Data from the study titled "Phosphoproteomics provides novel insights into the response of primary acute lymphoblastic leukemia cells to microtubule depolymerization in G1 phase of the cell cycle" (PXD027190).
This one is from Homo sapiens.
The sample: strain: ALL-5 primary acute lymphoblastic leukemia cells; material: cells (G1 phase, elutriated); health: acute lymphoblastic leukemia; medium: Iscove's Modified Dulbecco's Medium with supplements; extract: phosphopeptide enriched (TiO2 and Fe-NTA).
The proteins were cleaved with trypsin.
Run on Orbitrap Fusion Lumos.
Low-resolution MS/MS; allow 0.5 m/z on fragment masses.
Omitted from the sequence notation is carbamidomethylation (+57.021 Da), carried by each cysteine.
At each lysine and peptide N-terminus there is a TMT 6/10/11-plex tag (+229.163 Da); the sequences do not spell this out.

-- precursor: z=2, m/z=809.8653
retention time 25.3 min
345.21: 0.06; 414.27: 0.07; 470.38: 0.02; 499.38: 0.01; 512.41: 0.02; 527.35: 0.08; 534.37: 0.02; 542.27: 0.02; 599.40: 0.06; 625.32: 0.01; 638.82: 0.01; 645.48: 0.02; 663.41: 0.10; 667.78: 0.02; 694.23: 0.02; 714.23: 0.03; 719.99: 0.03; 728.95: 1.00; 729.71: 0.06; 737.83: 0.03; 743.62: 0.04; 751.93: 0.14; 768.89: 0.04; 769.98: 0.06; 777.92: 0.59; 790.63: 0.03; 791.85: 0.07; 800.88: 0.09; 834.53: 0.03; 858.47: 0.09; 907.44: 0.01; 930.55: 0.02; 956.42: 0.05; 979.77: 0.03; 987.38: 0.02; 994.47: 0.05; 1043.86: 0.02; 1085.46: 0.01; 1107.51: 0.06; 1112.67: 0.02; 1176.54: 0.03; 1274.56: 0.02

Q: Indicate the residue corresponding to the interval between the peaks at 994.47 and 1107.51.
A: The distance between the peaks is 113.04, which fits the residue mass of leucine or isoleucine (L/I), 113.08.

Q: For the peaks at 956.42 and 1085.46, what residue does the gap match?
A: With a residue mass of 129.04, glutamate (E) matches the gap of 129.04.

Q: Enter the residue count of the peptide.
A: Residue count: 11.

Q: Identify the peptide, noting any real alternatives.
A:
- DS[Phospho]ISEDEM[Oxidation]VLR, probability 99%

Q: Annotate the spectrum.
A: y(5) at 663.41, precursor-H2O^2 at 800.88, b(6)-H3PO4 at 858.47, b(3)-H3PO4 at 527.35, b(2)-H3PO4 at 414.27, b(1) at 345.21, y(9) at 1107.51, y(8) at 994.47, b(6) at 956.42, y(10)-H3PO4 at 1176.54, b(4)-H2O at 694.23, b(7)-H3PO4 at 987.38, y(4) at 534.37, y(10) at 1274.56, b(3) at 625.32, b(7) at 1085.46, y(7) at 907.44

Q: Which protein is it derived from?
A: WD and tetratricopeptide repeats protein 1 (WDTC1, Q8N5D0), residues 510 to 520.

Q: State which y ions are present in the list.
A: y4, y5, y7, y8, y9 and y10.